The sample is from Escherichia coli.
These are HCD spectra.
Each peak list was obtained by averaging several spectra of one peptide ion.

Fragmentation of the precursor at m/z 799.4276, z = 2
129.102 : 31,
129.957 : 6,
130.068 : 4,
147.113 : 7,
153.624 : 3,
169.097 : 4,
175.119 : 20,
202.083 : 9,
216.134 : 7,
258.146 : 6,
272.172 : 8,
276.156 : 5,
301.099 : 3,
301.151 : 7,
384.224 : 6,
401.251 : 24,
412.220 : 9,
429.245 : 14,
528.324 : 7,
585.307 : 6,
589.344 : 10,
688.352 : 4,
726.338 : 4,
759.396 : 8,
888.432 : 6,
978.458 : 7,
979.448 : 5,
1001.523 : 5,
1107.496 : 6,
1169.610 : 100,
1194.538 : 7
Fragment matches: internal PA = 169.097 | y1+ = 175.119 | internal SN = 202.083 | b2+ = 216.134 | internal SNV = 301.151 | a4+ = 401.251 | b4-NH3+ = 412.220 | b4+ = 429.245 | y4+ = 528.324 | y10++ = 585.307 | y5+ = 688.352 | y6+ = 759.396 | y7+ = 888.432 | y8+ = 1001.523 | y10+ = 1169.610
Proposed peptides:
#1 KSNVPALEAC(+57.02)PQKR - 99%
Formula: C67H116N22O21S
Calculated monoisotopic mass: 1596.8406 Da
Matched intensity: 66%
Cleavages seen: 8 of 13
Taxon: Escherichia coli